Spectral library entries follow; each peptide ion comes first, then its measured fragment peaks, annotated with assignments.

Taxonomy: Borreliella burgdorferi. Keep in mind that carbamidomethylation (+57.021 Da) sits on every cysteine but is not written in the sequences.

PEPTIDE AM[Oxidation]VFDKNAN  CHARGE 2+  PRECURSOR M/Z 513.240
[84.045 37]
[84.081 178] immonium K-NH3
[86.097 357]
[87.055 119] immonium N
[88.040 38] immonium D
[102.055 71]
[120.081 65] immonium F
[127.087 79]
[129.102 405]
[130.087 50]
[133.061 245] y1
[136.076 376]
[138.055 1000]
[147.113 91]
[155.082 156] b2-CH4SO
[202.053 372]
[204.098 45] y2
[219.080 641] b2
[219.116 64]
[226.119 111]
[230.078 50]
[244.129 146]
[261.156 81]
[314.693 426]
[318.148 117] b3
[328.690 40]
[331.169 42]
[341.146 44]
[358.173 67] DKN internal
[375.199 113]
[391.198 64] FDK internal
[396.226 152]
[414.247 37]
[429.210 72] y4-NH3
[445.723 41]
[446.235 83] y4
[472.729 51]
[481.242 114] prec-CH4SO++
[488.215 42]
[488.283 59]
[490.266 44] VFDK internal
[505.240 73] FDKN internal
[515.294 72]
[543.289 290]
[544.237 66] y5-NH3
[561.263 172] y5
[576.278 108]
[586.300 48]
[587.286 49]
[602.327 93]
[604.310 103]
[628.377 78]
[656.373 115]
[658.320 38]
[675.346 125]
[691.305 122]
[700.328 40]
[706.352 65]
[708.332 327] b6
[717.353 188]
[790.375 168] y7-NH3
[807.400 300] y7
[822.382 50] b7
[880.415 88]
Probability: 99%

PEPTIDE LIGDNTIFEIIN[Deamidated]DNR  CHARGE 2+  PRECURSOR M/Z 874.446
[101.071 116]
[102.055 231] immonium E
[110.072 145]
[120.081 601] immonium F
[129.102 1000]
[130.086 113]
[136.076 407]
[143.118 165]
[147.113 204]
[157.097 148]
[172.072 212]
[175.119 154] y1
[178.211 426]
[183.113 144]
[187.144 108]
[197.129 117]
[199.181 413] a2
[200.140 325]
[201.124 124]
[214.119 177]
[215.139 303]
[226.118 101]
[227.176 122] b2
[228.135 162]
[230.078 110]
[230.114 105]
[233.165 114]
[240.135 154]
[242.077 103]
[242.151 88]
[243.134 290]
[244.093 90]
[249.160 101]
[270.181 91]
[274.104 105]
[289.162 225] y2
[300.156 100]
[301.115 241]
[303.178 200]
[327.204 128]
[370.137 98]
[377.147 154]
[384.225 94]
[475.228 158]
[519.219 93] y4
[559.285 88] y9-NH3++
[597.292 94] b6-NH3
[632.302 133] y5
[745.384 131] y6
[819.386 108]
[858.497 161]
[961.463 93]
[1021.488 291] y8
[1134.573 164] y9
[1149.542 112]
[1171.627 95]
[1197.527 123]
[1203.614 115]
[1216.583 99]
[1349.674 153] y11
[1350.649 109]
[1396.764 133]
[1521.725 198] y13
[1611.810 101]
Probability: 90%
Other contenders: LIGDNTIFEIINDN[Deamidated]R (prob. 5%)